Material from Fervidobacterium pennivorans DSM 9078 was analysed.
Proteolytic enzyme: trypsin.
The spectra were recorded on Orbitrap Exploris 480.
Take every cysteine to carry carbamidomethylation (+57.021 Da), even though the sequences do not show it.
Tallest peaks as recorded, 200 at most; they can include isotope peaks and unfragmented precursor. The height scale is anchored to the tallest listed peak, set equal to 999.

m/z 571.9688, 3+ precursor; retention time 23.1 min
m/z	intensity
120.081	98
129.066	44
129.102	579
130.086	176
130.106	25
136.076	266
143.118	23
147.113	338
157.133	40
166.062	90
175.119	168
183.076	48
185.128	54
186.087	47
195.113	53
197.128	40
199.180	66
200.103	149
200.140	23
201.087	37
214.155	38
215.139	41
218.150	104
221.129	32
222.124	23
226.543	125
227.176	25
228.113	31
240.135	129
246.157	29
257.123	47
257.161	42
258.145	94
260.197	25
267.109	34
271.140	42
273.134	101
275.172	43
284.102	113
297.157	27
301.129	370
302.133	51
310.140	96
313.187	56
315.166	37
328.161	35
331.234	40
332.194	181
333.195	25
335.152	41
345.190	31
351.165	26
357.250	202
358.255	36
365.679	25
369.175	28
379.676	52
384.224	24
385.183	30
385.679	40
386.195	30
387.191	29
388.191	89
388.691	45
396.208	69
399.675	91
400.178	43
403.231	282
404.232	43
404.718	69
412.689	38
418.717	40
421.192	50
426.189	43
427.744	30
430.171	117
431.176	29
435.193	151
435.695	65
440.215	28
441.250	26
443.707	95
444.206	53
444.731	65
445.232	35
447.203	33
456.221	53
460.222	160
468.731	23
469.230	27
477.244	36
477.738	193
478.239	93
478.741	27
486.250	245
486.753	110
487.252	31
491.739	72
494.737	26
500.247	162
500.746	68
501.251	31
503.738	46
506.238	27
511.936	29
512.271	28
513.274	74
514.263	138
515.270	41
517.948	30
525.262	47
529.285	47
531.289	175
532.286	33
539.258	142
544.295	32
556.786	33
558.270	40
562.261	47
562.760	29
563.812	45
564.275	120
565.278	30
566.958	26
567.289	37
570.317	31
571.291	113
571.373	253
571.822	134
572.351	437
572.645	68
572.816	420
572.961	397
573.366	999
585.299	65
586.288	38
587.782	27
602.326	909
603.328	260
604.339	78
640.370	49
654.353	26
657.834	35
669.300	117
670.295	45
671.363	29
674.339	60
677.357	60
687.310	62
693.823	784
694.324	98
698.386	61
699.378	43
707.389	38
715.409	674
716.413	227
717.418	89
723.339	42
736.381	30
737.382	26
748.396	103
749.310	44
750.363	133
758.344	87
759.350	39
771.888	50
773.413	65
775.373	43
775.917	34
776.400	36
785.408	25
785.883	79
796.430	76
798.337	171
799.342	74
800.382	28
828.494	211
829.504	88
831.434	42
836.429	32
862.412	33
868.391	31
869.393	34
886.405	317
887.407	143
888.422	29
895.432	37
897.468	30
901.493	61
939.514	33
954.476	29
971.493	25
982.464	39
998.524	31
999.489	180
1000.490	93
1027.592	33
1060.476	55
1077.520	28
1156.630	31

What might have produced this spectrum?
YHEKEAQIIAQAGQK
Match confidence: very high, 99%

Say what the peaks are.
129.066: int. AG, 129.102: y1-H2O, 130.086: y1-NH3, 130.106: y1-H2O+i, 136.076: imm Y, 147.113: y1, 157.133: int. IA-CO, 183.076: int. EA-H2O, 185.128: int. IA, 186.087: int. GQ, 199.180: int. II-CO, 200.103: int. AQ, 201.087: int. EA, 227.176: int. II, 257.123: int. QAG, 257.161: y2-H2O, 258.145: y2-NH3, 267.109: int. HE, 271.140: int. AQA, 273.134: a2, 275.172: y2, 301.129: b2, 302.133: b2+i, 313.187: int. AQI, 315.166: y3-NH3, 328.161: int. AQAG, 332.194: y3, 333.195: y3+i, 335.152: b5-H2O^2, 369.175: int. EKE-H2O, 379.676: b6^2, 384.224: int. IAQA, 385.183: int. QAGQ, 387.191: int. EKE, 403.231: y4, 404.232: y4+i, 430.171: b3, 431.176: b3+i, 435.193: b7-NH3^2, 435.695: b7-NH3^2+i, 443.707: b7^2, 444.206: b7^2+i, 491.739: b8-NH3^2, 500.247: b8^2, 500.746: b8^2+i, 501.251: b8^2+2i, 514.263: y5-NH3, 515.270: y5-NH3+i, 531.289: y5, 556.786: b9^2, 558.270: b4, 585.299: y6-NH3, 602.326: y6, 603.328: y6+i, 669.300: b5-H2O, 687.310: b5, 698.386: y7-NH3, 707.389: y13^2, 715.409: y7, 716.413: y7+i, 717.418: y7+2i, 758.344: b6, 759.350: b6+i, 775.917: y14^2, 828.494: y8, 829.504: y8+i, 868.391: b7-H2O, 869.393: b7-H2O+i, 886.405: b7, 887.407: b7+i, 971.493: a8, 982.464: b8-NH3, 999.489: b8, 1000.490: b8+i, 1027.592: y10, 1156.630: y11

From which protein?
Protein translocase subunit SecA (secA, H9UDU6), residues 513 to 527.

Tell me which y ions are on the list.
y1, y2, y3, y4, y5, y6, y7, y8, y10, y11, y13 and y14.

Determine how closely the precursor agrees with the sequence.
0.0 ppm, based on a calculated m/z of 571.9688.